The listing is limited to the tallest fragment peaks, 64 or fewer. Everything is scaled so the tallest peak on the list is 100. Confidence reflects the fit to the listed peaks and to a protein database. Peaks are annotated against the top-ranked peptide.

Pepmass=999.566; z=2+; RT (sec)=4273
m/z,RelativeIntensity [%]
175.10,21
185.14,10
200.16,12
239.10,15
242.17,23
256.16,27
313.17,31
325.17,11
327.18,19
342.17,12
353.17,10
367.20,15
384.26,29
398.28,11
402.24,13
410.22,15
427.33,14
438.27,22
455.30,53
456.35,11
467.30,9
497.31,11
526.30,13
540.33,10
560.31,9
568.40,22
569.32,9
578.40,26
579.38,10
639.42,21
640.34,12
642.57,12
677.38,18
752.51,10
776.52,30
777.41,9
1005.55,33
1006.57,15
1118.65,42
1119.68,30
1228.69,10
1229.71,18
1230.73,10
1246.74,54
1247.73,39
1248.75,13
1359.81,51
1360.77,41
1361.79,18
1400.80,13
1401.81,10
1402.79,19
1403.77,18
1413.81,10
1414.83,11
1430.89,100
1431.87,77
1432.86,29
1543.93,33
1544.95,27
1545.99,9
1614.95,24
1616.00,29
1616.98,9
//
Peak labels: y1+ +R 175.10 | y5+ 578.40 | y6+ +V 677.38 | y7+ +V 776.52 | y9+ +ND 1005.55 | y10+ +L 1118.65 | y11+ +Q 1246.74 | y12+ +L 1359.81 | y13+ +A 1430.89 | y14+ +I 1543.93 | y15+ +A 1614.95 | b3+ +AAL 256.16 | b4+ +Q 384.26 | b5+ +A 455.30 | b6+ +I 568.40 | b7+ +A 639.42 | b8+ +L 752.51 | y11-H2O+ 1228.69 | y11-NH3+ 1229.71 | y13-NH3+ 1413.81 | b4-NH3+ 367.20 | b5-NH3+ 438.27 | b14-H2O+ 1402.79 | a5+ 427.33 | a6+ 540.33 | b5+ isotope 456.35 | b6+ isotope 569.32 | y5+ isotope 579.38 | y7+ isotope 777.41 | y9+ isotope 1006.57 | y10+ isotope 1119.68 | y11-NH3+ isotope 1230.73 | y11+ isotope 1247.73 | y12+ isotope 1360.77 | b14-H2O+ isotope 1403.77 | y13-NH3+ isotope 1414.83 | y13+ isotope 1431.87 | y14+ isotope 1544.95 | y15+ isotope 1616.00
Peptide call: AALQAIALQLNDVVGSMKR [0.99]
Share of listed intensity explained: 75%; Bond coverage: 12 of 18; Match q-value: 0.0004; Protein's organism: Trypanosoma brucei; Precursor neutral mass: 1997.117 Da

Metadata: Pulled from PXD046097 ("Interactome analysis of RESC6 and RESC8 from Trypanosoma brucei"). This sample is of Trypanosoma brucei origin. Experimental condition: strain: procyclic form 29-13; material: mitochondrial extract; extract: streptavidin pulldown of biotinylated proteins; genotype: parental (no TurboID). Cleavage enzyme: trypsin. Setup: Orbitrap Fusion Lumos, HCD. MS2 resolution: low (0.5 m/z tolerance).